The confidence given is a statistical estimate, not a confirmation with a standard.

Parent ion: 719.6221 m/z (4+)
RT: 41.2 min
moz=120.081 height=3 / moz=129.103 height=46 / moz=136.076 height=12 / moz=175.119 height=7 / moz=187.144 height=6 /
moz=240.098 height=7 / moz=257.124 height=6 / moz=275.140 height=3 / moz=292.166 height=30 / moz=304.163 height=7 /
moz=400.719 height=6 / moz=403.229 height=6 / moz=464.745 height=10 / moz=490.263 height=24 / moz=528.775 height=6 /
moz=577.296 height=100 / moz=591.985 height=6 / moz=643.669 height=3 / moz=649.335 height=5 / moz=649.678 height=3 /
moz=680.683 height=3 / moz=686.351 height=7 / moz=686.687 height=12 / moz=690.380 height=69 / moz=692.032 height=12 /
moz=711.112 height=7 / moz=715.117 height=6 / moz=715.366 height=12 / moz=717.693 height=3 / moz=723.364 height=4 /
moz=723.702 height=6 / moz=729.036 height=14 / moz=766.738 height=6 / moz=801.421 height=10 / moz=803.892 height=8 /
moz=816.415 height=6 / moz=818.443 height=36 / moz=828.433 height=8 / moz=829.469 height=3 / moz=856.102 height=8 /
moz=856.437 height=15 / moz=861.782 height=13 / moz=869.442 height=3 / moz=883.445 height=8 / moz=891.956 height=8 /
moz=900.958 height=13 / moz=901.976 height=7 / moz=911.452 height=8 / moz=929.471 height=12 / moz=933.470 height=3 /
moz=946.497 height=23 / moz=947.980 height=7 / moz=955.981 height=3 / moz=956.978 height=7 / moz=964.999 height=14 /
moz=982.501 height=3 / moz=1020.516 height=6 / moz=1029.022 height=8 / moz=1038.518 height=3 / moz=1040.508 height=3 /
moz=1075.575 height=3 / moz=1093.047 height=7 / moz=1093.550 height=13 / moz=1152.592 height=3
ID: YKTLFEEANKKYDGLQQQLSSVER as its M+1 isotope (confidence 90%)
Chemical formula: C127H200N34O42 | Monoisotopic mass: 2873.4559 Da | Explained intensity: 73% | Protein match: Testis-expressed protein 9 (TEX9, Q8N6V9) | Residues: 253-276 | Species: Homo sapiens | Order taken from the database: Y1-K2, T3-E7, N9-L15
Explained peaks:
ion	m/z
y5	577.296
y6	690.380
y7	818.443
b2	292.166
y4	490.263
y8	946.497
b18(3+)	729.036
b16(2+)	964.999
b18(2+) iso1	1093.550
y22(3+)	861.782
b15(2+)	900.958
y8-17	929.471
precursor-17(4+) iso1	715.366
b17(3+) iso1	686.687
imm Y	136.076
y8-18(2+)	464.745
y7-17	801.421
b7	911.452
b15-18(2+)	891.956
b17(2+)	1029.022
y2	304.163
y1	175.119
b17(3+)	686.351
b18(2+)	1093.047
b19(3+)	766.738
y7-18(2+)	400.719
y3	403.229
y9-18(2+)	528.775
internal QQ	257.124
b17-17(2+)	1020.516
precursor-17(4+)	715.117
imm F	120.081
b16(3+)	643.669
b8	982.501
b2-17	275.140
y18-17(2+)	1038.518
b16-18(2+)	955.981

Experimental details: The material is from Homo sapiens. Protease: trypsin. The experiment used HCD for fragmentation.